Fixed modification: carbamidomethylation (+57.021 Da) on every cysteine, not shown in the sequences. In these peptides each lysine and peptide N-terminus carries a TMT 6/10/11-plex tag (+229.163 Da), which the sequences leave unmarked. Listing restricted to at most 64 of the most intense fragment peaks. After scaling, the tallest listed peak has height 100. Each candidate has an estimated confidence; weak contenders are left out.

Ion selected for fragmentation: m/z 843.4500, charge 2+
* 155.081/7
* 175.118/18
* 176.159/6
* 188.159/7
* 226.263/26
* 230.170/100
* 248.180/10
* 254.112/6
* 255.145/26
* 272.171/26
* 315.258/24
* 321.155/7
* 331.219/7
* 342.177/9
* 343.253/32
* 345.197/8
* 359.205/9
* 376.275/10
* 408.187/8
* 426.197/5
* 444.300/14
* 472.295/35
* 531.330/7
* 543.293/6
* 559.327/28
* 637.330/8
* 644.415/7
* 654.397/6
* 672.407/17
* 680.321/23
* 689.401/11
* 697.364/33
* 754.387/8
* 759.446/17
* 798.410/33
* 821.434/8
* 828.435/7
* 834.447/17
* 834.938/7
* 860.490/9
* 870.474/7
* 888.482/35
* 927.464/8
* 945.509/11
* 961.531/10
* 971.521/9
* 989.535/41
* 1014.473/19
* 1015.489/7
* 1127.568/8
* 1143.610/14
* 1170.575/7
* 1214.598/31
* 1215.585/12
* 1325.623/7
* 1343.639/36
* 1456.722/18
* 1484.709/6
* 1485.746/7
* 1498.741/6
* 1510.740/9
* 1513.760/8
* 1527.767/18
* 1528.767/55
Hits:
- LESLSETPGPSSPR, probability 0.99
Modifications: only the fixed ones
Formula: C69[13C]4H121N18[15N]O26
Precursor mass error: +1.2 ppm
Organism: Homo sapiens
Order not fixed by the main ion series: P8-G9, P10-S11
Peak labels: 230.170 cleaved tag | 989.535 b7 | 1343.639 y13 | 472.295 b2 | 888.482 b6 | 798.410 y8 | 697.364 y7 | 343.253 b1 | 1214.598 y12 | 559.327 b3 | 272.171 y2 | 255.145 y2-NH3 | 315.258 a1 | 1014.473 y10 | 175.118 y1 | 759.446 b5 | 672.407 b4 | 834.447 prec-H2O²⁺ | 1143.610 b9 | 444.300 a2 | 971.521 b7-H2O | 359.205 y3 | 860.490 a6 | 342.177 y3-NH3 | 1127.568 y11 | 927.464 y9 | 834.938 prec-NH3²⁺ | 531.330 a3 | 644.415 a4 | 1325.623 y13-H2O | 155.081 PG internal | 870.474 b6-H2O | 543.293 y5 | 654.397 b4-H2O | 426.197 PGPSS internal

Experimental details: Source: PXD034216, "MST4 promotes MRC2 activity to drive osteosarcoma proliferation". The biological material was derived from Homo sapiens. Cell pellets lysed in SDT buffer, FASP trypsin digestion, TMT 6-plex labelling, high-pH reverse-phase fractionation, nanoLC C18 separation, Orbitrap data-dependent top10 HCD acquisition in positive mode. Recorded for this sample: strain: SaOS-2; material: osteosarcoma cells; tmt mix: MST4 overexpression and empty vector control, three replicates each. Digested with trypsin. Spectra were recorded on Orbitrap Fusion using HCD fragmentation.